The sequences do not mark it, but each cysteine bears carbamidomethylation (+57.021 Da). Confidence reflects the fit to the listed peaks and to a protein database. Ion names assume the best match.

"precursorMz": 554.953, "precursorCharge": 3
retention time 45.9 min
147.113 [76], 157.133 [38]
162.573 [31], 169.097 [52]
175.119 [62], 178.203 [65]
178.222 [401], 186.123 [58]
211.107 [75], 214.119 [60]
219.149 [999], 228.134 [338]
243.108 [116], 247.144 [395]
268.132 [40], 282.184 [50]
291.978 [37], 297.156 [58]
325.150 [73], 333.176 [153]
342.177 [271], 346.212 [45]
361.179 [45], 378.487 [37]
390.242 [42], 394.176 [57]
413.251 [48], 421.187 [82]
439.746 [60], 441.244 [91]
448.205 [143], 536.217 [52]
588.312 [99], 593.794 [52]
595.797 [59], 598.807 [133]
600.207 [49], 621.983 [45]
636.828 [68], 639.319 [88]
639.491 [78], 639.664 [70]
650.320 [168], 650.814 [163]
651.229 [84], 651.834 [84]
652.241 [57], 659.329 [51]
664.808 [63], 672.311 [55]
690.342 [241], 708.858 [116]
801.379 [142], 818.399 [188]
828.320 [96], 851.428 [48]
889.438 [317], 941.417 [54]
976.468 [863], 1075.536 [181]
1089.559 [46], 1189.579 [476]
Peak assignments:
m/z 147.113: y1 +K
m/z 333.176: y3 +GE
m/z 448.205: y4 +D
m/z 690.342: y5 +K[GG]
m/z 818.399: y6 +Q
m/z 889.438: y7 +A
m/z 976.468: y8 +S
m/z 1075.536: y9 +V
m/z 1189.579: y10 +N
m/z 659.329: y11^2 +Q
m/z 708.858: y12^2 +V
m/z 247.144: b2 +FV
m/z 346.212: b3 +V
m/z 588.312: b5 +QN
m/z 801.379: y6-17
m/z 650.320: y11-18^2
m/z 650.814: y11-17^2
m/z 219.149: a2
m/z 186.123: internal-NV-28
m/z 214.119: internal-NV
m/z 228.134: internal-VQ
m/z 243.108: internal-QN
m/z 342.177: internal-VQN
m/z 441.244: internal-VVQN
Peptide: FVVQNVSAQK[GG]DGEK - almost certain
Chemical formula: C71H115N21O25
Intensity explained: 69%
Cleavages seen: 11 of 13
Taxon: Homo sapiens
Residues whose order the peaks leave open: F1-V2, G12-E13

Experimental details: Material from Homo sapiens was analysed. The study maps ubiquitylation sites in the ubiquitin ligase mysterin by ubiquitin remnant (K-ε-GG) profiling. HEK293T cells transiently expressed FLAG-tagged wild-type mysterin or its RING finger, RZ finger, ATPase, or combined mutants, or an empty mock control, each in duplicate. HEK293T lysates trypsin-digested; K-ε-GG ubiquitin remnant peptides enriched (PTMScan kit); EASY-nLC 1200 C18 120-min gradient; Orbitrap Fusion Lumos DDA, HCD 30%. Conditions of this sample: strain: HEK293T; material: cells; genotype: mysterin RZ finger mutant (H4509A) overexpression; extract: K-ε-GG ubiquitin remnant peptide enrichment. Enzymatic digestion was performed using trypsin. Instrument = Orbitrap Fusion Lumos; fragmentation = HCD.